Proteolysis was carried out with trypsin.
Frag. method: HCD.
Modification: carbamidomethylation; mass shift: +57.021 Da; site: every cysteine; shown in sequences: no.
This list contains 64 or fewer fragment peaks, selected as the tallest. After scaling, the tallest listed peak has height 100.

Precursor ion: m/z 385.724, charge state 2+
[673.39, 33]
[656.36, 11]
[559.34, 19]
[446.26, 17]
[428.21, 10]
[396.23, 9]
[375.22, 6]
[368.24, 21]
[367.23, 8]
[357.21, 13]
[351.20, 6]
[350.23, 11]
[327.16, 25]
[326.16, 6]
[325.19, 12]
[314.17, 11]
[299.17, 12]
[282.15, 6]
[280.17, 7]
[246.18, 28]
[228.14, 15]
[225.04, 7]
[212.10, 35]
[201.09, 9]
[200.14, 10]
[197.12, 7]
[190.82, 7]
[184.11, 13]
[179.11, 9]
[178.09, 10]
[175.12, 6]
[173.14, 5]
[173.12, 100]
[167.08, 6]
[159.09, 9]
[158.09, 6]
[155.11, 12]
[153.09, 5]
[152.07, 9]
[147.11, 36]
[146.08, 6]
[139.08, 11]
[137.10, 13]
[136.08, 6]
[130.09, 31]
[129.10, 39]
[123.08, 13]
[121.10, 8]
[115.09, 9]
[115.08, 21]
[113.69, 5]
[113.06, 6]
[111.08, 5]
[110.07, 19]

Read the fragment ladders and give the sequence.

Precursor record: m/z 385.724 | charge 2+ | neutral mass 769.433 Da.

y ions read from the C-terminal end; the starting point is water plus a proton (19.018):
y1 147.11: +128.09 = K
y2 246.18: +99.07 = V
y3 375.22: +129.04 = E
y4 446.26: +71.04 = A
y5 559.34: +113.08 = L/I
y6 673.39: +114.05 = N
Remainder from the last y ion to MH+: 97.05 = P

b ions in order from the N-terminus, measured from a proton (1.007):
b2 212.10: +211.09 = a gap, perhaps N + P
b3 325.19: +113.09 = L/I
b4 396.23: +71.04 = A
From the last b ion up to MH+ less water: 356.20 = a gap that this step does not resolve

The match is PNLAEVK (calculated mass 769.433 Da). The ladders do not distinguish L from I.

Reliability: 99%
Labelled peaks: 147.11: y1; 246.18: y2; 375.22: y3; 446.26: y4; 559.34: y5; 673.39: y6; 212.10: b2; 325.19: b3; 396.23: b4; 129.10: y1-H2O; 130.09: y1-NH3; 357.21: y3-H2O; 656.36: y6-NH3; 184.11: a2; 299.17: internal NLA; 428.21: internal NLAE